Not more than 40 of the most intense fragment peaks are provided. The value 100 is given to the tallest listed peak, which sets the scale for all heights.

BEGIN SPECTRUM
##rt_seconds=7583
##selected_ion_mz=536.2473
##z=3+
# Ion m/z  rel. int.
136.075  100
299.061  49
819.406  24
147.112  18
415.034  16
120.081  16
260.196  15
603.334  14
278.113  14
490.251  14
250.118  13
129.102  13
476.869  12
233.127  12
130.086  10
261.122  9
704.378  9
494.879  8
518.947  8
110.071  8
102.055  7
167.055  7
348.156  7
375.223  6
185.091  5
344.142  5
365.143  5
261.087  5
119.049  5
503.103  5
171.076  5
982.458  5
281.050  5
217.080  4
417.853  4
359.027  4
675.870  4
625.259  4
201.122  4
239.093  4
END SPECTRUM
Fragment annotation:
ion	m/z
y1-H2O	129.102
y1-NH3	130.086
imm. Y	136.075
y1	147.112
int(SP)	185.091
int(N[+0.9840]T)	217.080
int(PY-CO)	233.127
a2	250.118
y2	260.196
b2-NH3	261.087
int(PY)	261.122
b2	278.113
int(IDD)	344.142
int(YSP)	348.156
b3	365.143
y3	375.223
y4	490.251
y5	603.334
b5	625.259
y6	704.378
y7	819.406
Rank 1: NYSPYYN[+0.9840]TIDDLK
How sure: very strong, 99%
Modified residues: deamidation on N7 | Molecular formula: C73H103N15O26 | Calculated monoisotopic mass: 1605.7199 Da | Precursor mass error: +0.1 ppm | Share of listed intensity explained: 64% | Cleavages seen: 10 of 12 | Source protein: Keratin, type I cytoskeletal 9 (KRT9, P35527) | Protein's organism: Homo sapiens | Order not fixed by the main ion series: N1-Y2, P4-Y5

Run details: Sample organism: Homo sapiens. Conditions of this sample: material: colorectal tissue, microdissected cells (FFPE); clinical group: normal mucosa. The protease here was trypsin. The data were collected using HCD fragmentation.